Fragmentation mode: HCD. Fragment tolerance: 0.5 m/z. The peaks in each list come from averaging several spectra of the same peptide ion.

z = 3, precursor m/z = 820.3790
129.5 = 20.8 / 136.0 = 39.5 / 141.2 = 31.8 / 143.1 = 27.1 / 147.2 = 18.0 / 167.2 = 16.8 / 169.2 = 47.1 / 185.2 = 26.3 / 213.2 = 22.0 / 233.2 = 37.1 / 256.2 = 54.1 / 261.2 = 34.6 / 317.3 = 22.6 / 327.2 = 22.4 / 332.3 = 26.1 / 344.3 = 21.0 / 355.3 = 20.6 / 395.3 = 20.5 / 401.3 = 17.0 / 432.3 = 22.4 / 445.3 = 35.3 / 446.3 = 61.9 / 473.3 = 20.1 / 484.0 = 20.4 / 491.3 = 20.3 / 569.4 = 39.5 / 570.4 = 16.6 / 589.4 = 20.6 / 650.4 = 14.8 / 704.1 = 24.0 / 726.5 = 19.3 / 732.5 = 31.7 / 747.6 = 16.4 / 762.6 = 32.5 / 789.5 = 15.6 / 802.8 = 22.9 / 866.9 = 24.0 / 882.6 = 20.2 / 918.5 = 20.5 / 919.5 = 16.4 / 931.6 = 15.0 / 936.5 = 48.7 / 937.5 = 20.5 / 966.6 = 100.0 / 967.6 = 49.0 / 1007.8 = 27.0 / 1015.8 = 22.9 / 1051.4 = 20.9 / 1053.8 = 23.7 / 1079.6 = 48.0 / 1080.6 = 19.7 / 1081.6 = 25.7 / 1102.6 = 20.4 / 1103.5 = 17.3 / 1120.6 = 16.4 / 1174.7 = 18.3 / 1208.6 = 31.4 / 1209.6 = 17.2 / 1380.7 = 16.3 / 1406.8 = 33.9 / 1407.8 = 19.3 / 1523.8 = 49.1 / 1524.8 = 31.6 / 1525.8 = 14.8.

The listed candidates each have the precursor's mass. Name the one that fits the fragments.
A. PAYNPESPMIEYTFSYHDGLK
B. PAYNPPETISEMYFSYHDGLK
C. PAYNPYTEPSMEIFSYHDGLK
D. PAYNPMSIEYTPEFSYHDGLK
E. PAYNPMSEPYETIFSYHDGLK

C, i.e. PAYNPYTEPSMEIFSYHDGLK.

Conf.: very strong
What each peak is:
  136.0 Y immonium
  141.2 a2
  147.2 y1
  169.2 b2
  317.3 y3
  332.3 b3
  432.3 y4
  446.3 b4
  484.0 y8^2
  569.4 y5
  570.4 y5+i
  732.5 y6
  747.6 b13^2
  762.6 y13^2
  789.5 b7-18
  918.5 b8-18
  936.5 b8
  937.5 b8+i
  966.6 y8
  967.6 y8+i
  1007.8 y17^2
  1079.6 y9
  1080.6 y9+i
  1120.6 b10
  1208.6 y10
  1209.6 y10+i
  1380.7 b12
  1523.8 y13
  1524.8 y13+i